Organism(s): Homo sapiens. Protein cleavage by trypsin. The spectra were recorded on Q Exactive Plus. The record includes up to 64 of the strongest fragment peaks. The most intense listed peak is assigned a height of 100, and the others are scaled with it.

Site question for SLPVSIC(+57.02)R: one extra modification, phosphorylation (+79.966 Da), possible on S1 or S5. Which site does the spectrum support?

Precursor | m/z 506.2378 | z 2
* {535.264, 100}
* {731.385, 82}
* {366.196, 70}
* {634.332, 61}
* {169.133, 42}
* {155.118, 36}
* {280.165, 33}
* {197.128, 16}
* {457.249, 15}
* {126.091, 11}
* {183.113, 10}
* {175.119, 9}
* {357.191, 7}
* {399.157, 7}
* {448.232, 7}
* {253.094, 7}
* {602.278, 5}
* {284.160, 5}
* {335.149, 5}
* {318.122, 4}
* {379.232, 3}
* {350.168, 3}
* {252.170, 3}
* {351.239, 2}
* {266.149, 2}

The ion evidence from y6++ at 366.196, y4 at 535.264 and y6 at 731.385 matches a modified S1 and not a modification on S5. The modification is assigned to S1: S(+79.97)LPVSIC(+57.02)R.

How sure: confident
Peak annotations: 169.133 [int. PV-CO], 175.119 [y1], 183.113 [b2-H3PO4], 197.128 [int. PV], 253.094 [a2], 266.149 [int. PVS-H2O], 280.165 [b3-H3PO4], 284.160 [int. PVS], 318.122 [y2-NH3], 335.149 [y2], 357.191 [y6-H2O++], 366.196 [y6++], 379.232 [b4-H3PO4], 448.232 [y3], 457.249 [parent-H3PO4++], 535.264 [y4], 634.332 [y5], 731.385 [y6]